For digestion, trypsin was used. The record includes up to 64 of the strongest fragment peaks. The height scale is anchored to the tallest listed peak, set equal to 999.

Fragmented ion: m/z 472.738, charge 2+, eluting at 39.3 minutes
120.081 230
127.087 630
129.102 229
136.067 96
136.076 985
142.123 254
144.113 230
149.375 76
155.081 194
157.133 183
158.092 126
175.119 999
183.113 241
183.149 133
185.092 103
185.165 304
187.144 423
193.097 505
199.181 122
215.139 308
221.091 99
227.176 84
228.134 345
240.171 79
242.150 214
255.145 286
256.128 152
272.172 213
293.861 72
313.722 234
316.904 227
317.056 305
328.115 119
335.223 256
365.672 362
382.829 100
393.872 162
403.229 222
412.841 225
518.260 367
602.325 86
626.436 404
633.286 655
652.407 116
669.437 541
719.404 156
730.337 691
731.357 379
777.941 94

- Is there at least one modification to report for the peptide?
  No reportable modification.

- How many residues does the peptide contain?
  Length: 8 residues.

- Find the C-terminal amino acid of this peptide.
  R, that is, arginine.

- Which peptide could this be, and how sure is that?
  LTPDDLDR [99%]

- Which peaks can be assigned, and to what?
  m/z 158.092: y1-NH3
m/z 175.119: y1
m/z 187.144: a2
m/z 215.139: b2
m/z 328.115: int. PDD
m/z 365.672: y6++
m/z 403.229: y3
m/z 518.260: y4
m/z 633.286: y5
m/z 730.337: y6

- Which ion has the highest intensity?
  The ion y1 accounts for m/z 175.119: the last residue (R), charge 1+.

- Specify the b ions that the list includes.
  b2.